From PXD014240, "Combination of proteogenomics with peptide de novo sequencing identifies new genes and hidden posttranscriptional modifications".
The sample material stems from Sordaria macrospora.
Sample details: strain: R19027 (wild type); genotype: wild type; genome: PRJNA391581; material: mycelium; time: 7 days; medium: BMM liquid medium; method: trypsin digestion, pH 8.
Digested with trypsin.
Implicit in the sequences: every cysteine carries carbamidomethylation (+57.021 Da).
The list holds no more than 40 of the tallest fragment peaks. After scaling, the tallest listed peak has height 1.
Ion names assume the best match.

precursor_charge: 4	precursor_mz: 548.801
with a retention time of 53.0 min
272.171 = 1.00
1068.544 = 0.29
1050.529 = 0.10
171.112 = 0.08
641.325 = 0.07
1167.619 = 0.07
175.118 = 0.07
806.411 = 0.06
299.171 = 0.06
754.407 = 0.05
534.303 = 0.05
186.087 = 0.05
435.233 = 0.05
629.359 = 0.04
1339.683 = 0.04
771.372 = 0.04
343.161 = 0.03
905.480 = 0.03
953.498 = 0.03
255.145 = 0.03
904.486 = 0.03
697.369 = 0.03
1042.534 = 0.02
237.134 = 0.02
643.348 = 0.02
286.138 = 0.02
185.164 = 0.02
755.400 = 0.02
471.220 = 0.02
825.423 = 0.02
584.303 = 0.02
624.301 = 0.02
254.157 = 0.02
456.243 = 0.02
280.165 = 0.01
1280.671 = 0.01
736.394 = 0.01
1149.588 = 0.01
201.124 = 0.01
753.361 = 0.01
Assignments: 175.118 is y1 +R, 272.171 is y2 +P, 643.348 is y6, 806.411 is y7 +Y, 905.480 is y8 +V, 1042.534 is y9 +H, 171.112 is b2 +AV, 343.161 is b4 +GD, 456.243 is b5 +L, 641.325 is b7 +GQ, 754.407 is b8 +I, 255.145 is y2-NH3, 624.301 is b7-NH3, 736.394 is b8-H2O, 186.087 is GQ internal, 201.124 is TV internal, 237.134 is VH internal, 286.138 is GDL internal, 299.171 is LGQ internal, 435.233 is PTVH internal, 534.303 is PTVHV internal, 697.369 is PTVHVY internal
Possible sequences:
  AVGDLGQIVPTVHVYGAKDPR: 0.98
PTMs: none; Formula: C98H158N28O29; Theoretical neutral mass: 2191.1750 Da; Backbone bonds with an ion: 11 of 20; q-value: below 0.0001; From protein: Serine hydrolase domain-containing protein (SMACR_03778, A0A8S8ZE55); Location: 238-258; Protein's organism: Sordaria macrospora; Neutral mass: 2191.175 Da